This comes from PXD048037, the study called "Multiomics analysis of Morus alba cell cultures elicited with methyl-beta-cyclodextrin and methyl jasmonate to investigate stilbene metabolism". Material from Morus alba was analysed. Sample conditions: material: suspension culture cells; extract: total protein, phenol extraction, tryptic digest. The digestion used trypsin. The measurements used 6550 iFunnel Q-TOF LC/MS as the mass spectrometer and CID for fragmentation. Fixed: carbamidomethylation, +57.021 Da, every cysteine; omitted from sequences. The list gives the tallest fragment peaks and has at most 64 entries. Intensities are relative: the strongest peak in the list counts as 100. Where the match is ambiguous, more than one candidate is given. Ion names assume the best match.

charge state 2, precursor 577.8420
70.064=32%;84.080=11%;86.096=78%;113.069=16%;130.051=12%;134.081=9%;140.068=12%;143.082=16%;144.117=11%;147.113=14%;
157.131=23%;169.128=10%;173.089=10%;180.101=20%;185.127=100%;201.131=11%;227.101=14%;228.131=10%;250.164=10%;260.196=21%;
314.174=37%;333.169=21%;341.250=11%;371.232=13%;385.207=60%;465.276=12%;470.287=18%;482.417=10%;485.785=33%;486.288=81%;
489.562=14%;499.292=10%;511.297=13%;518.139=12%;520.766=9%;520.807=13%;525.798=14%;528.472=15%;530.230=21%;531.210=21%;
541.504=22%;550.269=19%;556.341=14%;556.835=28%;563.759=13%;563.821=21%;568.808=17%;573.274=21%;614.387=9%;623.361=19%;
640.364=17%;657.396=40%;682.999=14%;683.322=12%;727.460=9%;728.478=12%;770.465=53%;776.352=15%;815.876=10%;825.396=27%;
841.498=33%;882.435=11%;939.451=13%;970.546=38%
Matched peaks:
y1: 147.11
y2: 260.20
y4: 486.29
y5: 657.40
y6: 770.47
y7: 841.50
y8: 970.55
y8^2: 485.79
b2: 185.13
b3: 314.17
b4: 385.21
y3-H2O: 371.23
y5-NH3: 640.36
a2: 157.13
internal-PE: 227.10
immonium P: 70.06
immonium K-NH3: 84.08
immonium L/I: 86.10
Suggested sequence: ALEALK[+43.0058]PELK [90%]
PTMs: carbamylation on K6
Molecular formula: C52H91N13O16
Matched intensity: 51%
Bond coverage: 7 of 9
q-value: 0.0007
Stretches of unproven order: A1-L2, P7-E8